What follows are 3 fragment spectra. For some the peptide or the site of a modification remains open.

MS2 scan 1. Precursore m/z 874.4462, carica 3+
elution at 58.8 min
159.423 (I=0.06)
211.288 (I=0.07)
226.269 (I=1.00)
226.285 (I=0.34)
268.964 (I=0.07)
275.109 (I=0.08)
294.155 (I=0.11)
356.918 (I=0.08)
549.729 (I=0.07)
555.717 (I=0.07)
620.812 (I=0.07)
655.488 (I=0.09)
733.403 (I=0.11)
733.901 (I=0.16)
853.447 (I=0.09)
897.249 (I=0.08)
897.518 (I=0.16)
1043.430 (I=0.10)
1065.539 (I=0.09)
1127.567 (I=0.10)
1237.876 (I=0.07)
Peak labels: y10 at 897.518, y12 at 1127.567, y15++ at 733.403, b3 at 294.155, b11 at 1043.430, y15++ M+1 at 733.901
Best hit: GVHAM(ox)GGM(ox)AAQIPIKDDPAANAAALAK
ID confidence: 60%

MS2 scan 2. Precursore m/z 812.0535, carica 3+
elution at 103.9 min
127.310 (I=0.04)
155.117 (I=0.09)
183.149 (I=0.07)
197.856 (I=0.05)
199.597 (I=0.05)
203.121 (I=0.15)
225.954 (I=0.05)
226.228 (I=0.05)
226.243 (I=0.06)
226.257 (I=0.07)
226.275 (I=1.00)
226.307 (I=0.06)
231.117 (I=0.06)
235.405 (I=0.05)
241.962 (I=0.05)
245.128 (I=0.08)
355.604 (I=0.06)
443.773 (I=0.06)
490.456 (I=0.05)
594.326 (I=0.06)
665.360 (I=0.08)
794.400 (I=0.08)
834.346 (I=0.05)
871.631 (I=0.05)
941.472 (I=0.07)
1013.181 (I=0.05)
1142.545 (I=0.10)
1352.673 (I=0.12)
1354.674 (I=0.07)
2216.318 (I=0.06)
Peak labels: y5 at 594.326, y6 at 665.360, y7 at 794.400, y8 at 941.472, y10 at 1142.545, y12 at 1352.673, b2 at 231.117, a2 at 203.121
Best hit: VMPFSTAC(cam)STPLSNFEAGLNYK
ID confidence: 90%
Elemental formula: C108H164N26O34S2
Bond coverage: 7 of 21
Species: Chlamydomonas reinhardtii
Residues the ladder does not order: V1-M2, P3-T10, P11-L12, S13-N14, G18-K22

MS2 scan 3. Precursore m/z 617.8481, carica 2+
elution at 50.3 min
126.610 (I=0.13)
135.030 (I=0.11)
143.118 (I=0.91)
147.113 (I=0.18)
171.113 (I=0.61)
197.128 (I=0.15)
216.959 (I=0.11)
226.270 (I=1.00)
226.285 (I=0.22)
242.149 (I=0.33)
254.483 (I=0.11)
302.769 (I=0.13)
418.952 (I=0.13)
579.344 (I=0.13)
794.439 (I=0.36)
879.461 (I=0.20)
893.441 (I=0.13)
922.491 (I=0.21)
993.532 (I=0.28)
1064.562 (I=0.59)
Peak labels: y1 at 147.113, y5 at 579.344, y7 at 794.439, y8 at 922.491, y9 at 993.532, y10 at 1064.562, b2 at 171.113, b3 at 242.149, a2 at 143.118
Best hit: AVAAQTNATFLK
ID confidence: 85%
Elemental formula: C55H91N15O17
Bond coverage: 6 of 11
Species: Chlamydomonas reinhardtii
Residues the ladder does not order: A1-V2, T6-N7, A8-L11

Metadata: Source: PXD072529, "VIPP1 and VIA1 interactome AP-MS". Species listed for the study: Synechocystis sp. PCC 6803 and Chlamydomonas reinhardtii. Sample conditions: extract: co-immunoprecipitation eluate, in-gel trypsin digest. Cleaved with trypsin. Dissociation method: HCD.